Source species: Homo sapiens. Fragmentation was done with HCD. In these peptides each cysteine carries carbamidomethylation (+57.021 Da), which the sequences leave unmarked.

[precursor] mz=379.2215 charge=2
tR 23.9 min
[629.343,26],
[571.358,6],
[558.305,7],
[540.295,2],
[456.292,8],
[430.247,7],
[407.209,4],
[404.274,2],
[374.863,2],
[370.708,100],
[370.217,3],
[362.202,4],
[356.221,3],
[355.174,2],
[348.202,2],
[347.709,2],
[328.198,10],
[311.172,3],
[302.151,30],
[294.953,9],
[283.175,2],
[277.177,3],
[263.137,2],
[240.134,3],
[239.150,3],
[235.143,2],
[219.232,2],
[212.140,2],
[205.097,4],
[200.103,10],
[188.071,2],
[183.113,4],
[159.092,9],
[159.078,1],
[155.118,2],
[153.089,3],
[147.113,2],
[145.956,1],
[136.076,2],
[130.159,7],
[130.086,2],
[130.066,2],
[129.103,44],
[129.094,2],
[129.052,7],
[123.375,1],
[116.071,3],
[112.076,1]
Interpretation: KAQKPW (firm)
Modifications: none; Theoretical neutral mass: 756.4283 Da; Matched intensity: 63%; Bonds covered: 5 of 5; Measured neutral mass: 756.428 Da
Fragment annotation:
- imm. W, 159.092
- b2-NH3, 183.113
- internal-AQ, 200.103
- y1, 205.097
- b5 2+, 277.177
- y2, 302.151
- b3-NH3, 311.172
- b3, 328.198
- precursor-H2O 2+, 370.217
- precursor-NH3 2+, 370.708
- y3, 430.247
- b4, 456.292
- y4-H2O, 540.295
- y4, 558.305
- y5, 629.343